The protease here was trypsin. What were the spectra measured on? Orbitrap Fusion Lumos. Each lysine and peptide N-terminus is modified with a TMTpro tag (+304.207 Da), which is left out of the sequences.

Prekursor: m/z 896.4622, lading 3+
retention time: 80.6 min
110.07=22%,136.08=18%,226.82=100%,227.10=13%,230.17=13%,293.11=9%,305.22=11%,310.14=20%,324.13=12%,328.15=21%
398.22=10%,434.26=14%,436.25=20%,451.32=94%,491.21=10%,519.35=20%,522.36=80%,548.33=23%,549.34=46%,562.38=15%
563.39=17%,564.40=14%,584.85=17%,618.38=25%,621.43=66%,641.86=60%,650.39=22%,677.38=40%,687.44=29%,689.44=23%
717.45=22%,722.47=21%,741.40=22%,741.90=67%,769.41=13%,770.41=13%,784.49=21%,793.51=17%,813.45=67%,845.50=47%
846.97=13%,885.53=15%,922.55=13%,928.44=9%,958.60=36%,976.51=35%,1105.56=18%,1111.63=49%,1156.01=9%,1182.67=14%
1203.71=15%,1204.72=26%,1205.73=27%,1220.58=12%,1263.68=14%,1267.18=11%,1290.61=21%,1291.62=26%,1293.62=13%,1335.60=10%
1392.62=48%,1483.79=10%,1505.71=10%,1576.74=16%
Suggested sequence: MITYYEDN[+0.9840]GIAPETYVAK
Conf.: 99%
Other possibilities: none in contention
Calculated mass: 2686.3697 Da; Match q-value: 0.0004; Organism: Bdellovibrio bacteriovorus; Precursor neutral mass: 2686.365 Da; Order taken from the database: P12-E13
Labelled peaks: 136.08 (imm Y) | 305.22 (whole tag) | 310.14 (internal PET-18) | 328.15 (internal PET) | 436.25 (b1) | 451.32 (y1) | 491.21 (internal PETY) | 522.36 (y2) | 549.34 (b2) | 621.43 (y3) | 650.39 (b3) | 784.49 (y4) | 813.45 (b4) | 885.53 (y5) | 976.51 (b5) | 1105.56 (b6) | 1111.63 (y7) | 1182.67 (y8) | 1220.58 (b7) | 1335.60 (b8) | 1392.62 (b9) | 1505.71 (b10) | 1576.74 (b11)